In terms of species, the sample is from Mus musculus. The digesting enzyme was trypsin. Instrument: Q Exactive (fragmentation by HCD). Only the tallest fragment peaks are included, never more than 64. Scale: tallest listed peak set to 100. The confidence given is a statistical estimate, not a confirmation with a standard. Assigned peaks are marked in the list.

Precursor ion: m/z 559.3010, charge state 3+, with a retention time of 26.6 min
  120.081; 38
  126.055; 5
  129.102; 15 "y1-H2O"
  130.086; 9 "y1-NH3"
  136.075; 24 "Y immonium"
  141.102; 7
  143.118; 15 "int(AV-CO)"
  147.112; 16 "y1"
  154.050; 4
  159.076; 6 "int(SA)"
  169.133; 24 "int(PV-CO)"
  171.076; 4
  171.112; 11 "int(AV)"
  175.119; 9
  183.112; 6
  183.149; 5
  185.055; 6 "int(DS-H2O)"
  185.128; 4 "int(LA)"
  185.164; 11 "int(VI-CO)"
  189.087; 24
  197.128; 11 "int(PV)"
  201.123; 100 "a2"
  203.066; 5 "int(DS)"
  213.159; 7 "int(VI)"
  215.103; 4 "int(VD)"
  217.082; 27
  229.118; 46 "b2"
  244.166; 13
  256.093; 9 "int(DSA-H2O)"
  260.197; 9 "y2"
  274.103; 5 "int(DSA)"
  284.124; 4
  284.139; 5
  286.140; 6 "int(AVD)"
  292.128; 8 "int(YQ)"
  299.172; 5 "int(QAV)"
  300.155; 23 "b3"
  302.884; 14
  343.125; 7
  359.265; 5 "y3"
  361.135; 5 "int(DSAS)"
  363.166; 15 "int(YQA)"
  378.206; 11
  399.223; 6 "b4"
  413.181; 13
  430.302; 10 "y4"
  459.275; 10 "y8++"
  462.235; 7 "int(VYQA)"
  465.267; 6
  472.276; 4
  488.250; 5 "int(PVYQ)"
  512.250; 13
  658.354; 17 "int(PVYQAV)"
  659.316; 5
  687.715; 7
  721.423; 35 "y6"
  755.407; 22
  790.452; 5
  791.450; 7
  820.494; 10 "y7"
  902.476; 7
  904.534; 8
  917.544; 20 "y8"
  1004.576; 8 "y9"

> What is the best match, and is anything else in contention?
* DLAVDSASPVYQAVIK (confidence 99%)

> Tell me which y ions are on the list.
y1, y2, y3, y4, y6, y7, y8 and y9.

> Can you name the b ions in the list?
b2, b3 and b4.

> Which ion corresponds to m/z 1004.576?
Ion: y9. m/z: 1004.576. Corresponds to the last 9 residues (SPVYQAVIK), charge 1+.

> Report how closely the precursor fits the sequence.
Error -1.0 ppm vs. calculated m/z 559.3016.